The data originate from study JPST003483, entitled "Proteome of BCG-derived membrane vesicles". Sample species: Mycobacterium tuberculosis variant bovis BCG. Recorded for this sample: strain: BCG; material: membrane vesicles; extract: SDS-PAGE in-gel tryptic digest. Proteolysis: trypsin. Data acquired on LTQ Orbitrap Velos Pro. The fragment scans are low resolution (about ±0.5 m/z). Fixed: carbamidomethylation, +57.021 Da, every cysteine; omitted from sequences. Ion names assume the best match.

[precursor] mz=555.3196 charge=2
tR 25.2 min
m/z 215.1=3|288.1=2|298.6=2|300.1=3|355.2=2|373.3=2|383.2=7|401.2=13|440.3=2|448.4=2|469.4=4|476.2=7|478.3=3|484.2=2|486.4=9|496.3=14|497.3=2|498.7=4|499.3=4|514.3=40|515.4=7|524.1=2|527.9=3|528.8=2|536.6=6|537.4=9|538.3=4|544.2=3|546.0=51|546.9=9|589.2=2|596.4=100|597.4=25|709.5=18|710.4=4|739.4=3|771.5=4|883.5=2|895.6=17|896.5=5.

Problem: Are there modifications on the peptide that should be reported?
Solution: None to report.

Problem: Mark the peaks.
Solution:
499.3: y5
596.4: y6 +P
709.5: y7 +L
355.2: y7++
895.6: y9 +GE
215.1: b2 +LT
401.2: b4 +GE
514.3: b5 +L
383.2: b4-H2O
496.3: b5-H2O
373.3: a4
486.4: a5
546.0: parent-H2O++
515.4: b5 M+1
597.4: y6 M+1
710.4: y7 M+1
896.5: y9 M+1

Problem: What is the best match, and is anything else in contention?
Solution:
- LTGELPPGAVR (confidence 0.99)

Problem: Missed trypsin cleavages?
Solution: The peptide contains none.

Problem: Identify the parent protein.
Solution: ABC transporter ATP-binding/permease protein Rv1747 (Rv1747, O65934), residues 221 to 231.

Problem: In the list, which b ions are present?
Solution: b2, b4 and b5.

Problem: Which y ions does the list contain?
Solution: y5, y6, y7 and y9.